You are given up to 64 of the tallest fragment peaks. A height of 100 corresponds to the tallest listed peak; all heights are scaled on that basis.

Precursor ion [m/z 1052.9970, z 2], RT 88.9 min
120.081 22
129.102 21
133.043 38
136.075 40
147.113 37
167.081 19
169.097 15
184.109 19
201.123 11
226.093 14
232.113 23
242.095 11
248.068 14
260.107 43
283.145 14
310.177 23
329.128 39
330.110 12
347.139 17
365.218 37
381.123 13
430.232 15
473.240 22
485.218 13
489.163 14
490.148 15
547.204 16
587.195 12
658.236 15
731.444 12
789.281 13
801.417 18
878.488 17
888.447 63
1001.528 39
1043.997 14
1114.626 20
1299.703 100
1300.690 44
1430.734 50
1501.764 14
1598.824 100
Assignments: 147.113 -> y1, 310.177 -> y2, 473.240 -> y3, 801.417 -> y6, 888.447 -> y7, 1001.528 -> y8, 1114.626 -> y9, 1299.703 -> y11, 1430.734 -> y12, 1501.764 -> y13, 1598.824 -> y14, 260.107 -> b2, 347.139 -> b3, 129.102 -> y1-H2O, 242.095 -> b2-H2O, 329.128 -> b3-H2O, 330.110 -> b3-NH3, 489.163 -> b4-H2O, 490.148 -> b4-NH3, 587.195 -> b5-NH3, 658.236 -> b6-NH3, 789.281 -> b7-NH3, 232.113 -> a2, 1043.997 -> parent-H2O++, 169.097 -> int. PA, 201.123 -> int. LS, 248.068 -> int. SC[Carbamidomethyl], 485.218 -> int. PAMGQ, 133.043 -> imm C(cam), 136.075 -> imm Y
Candidates, best first: {"QMSC[Carbamidomethyl]PAMGQLLSNTLYYK": "99%"}
Mods: carbamidomethylation on C4
Monoisotopic mass: 2103.9792 Da
Error: +0.1 ppm
Bonds covered: 13 of 17
Source protein: Proteasome subunit beta (LOC101266585, K4BB06)
Residues: 88-105
Measured neutral mass: 2103.979 Da

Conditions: The sample under study is from Solanum lycopersicum. Sample conditions: strain: Micro-Tom; material: stamens from 10 mm floral buds. Enzymatic digestion was performed using trypsin. Mass spectrometer used: Q Exactive.